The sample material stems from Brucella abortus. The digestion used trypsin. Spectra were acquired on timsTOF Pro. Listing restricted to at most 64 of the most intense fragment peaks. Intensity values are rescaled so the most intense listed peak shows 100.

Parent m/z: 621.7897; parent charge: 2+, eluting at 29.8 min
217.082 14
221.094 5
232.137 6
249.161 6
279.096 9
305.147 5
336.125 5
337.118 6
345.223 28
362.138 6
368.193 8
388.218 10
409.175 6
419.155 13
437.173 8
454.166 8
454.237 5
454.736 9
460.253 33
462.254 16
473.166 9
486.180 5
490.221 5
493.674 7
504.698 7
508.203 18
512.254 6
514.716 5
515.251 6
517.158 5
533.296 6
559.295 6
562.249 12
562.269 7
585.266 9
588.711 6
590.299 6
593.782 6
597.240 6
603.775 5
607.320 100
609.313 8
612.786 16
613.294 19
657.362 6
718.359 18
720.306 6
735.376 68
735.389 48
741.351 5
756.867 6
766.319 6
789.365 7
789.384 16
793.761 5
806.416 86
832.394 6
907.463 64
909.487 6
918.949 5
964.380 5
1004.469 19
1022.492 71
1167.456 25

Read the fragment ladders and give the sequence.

Precursor m/z 621.7897 at 2+ works out to 1241.565 Da neutral mass.

y ions, from the C-terminus, starting at water plus a proton (19.018):
y2 232.137: +213.119 = possibly G + R, or N + V
y3 345.223: +113.086 = L/I
y4 460.253: +115.030 = D
y5 607.320: +147.067 = F
y6 735.376: +128.056 = Q
y7 806.416: +71.040 = A
y8 907.463: +101.047 = T
y9 1022.492: +115.029 = D
Mass difference, last y ion to MH+: 220.08 = possibly G + Y

b ions in order from the N-terminus, measured from a proton (1.007):
b2 221.094: +220.087 = possibly G + Y
b3 336.125: +115.031 = D
b4 437.173: +101.048 = T
b5 508.203: +71.030 = A

Together the steps give [220.087]DTAQFDL[213.119], with each open stretch written as its mass. L stands for leucine or isoleucine, which have the same mass.

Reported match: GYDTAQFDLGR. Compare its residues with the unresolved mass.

Gap 220.087 -> GY (220.085)
Gap 213.119 -> GR (213.123)
Total: 1241.568 Da calculated, 1241.565 Da from the precursor.

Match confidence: 99%
Peaks accounted for: 232.137 [y2], 345.223 [y3], 460.253 [y4], 607.320 [y5], 735.376 [y6], 368.193 [y6 2+], 806.416 [y7], 907.463 [y8], 454.237 [y8 2+], 1022.492 [y9], 221.094 [b2], 336.125 [b3], 437.173 [b4], 508.203 [b5], 590.299 [y5-NH3], 718.359 [y6-NH3], 789.384 [y7-NH3], 1004.469 [y9-H2O], 419.155 [b4-H2O], 766.319 [b7-NH3], 409.175 [a4], 612.786 [p-H2O 2+], 217.082 [internal DT], 279.096 [internal YD]